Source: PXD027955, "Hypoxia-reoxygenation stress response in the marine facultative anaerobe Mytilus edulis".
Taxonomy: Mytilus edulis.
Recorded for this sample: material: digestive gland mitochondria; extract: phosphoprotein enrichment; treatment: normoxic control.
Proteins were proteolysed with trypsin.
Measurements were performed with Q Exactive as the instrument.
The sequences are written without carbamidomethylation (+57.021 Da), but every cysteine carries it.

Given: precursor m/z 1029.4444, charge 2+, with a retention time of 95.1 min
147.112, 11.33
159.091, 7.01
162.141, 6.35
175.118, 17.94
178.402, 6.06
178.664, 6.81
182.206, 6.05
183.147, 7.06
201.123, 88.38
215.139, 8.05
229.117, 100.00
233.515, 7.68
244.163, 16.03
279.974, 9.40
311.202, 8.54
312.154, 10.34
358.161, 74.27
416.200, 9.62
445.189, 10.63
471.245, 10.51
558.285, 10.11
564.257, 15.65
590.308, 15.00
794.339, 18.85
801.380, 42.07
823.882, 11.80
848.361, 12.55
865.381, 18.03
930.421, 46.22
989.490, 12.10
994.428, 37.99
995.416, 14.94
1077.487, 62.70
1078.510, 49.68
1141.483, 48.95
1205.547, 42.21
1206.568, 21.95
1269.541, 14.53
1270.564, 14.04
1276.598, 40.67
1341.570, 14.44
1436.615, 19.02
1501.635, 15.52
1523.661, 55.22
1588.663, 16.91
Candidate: DLELSCAQFEATEQNM[+15.9949]R - almost certain, 99%
Matched intensity: 62% | Backbone bonds with an ion: 11 of 16 | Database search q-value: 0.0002 | Observed mass: 2056.874 Da | Order not shown by the fragments: D1-L2, C6-A7, T12-E13, Q14-M16
Peaks accounted for:
175.118  y1
564.257  y4
794.339  y6
865.381  y7
994.428  y8
1141.483  y9
1269.541  y10
229.117  b2
358.161  b3
471.245  b4
558.285  b5
801.380  y7-CH4SO
848.361  y7-NH3
930.421  y8-CH4SO
1077.487  y9-CH4SO
1205.547  y10-CH4SO
1436.615  y12-CH4SO
201.123  a2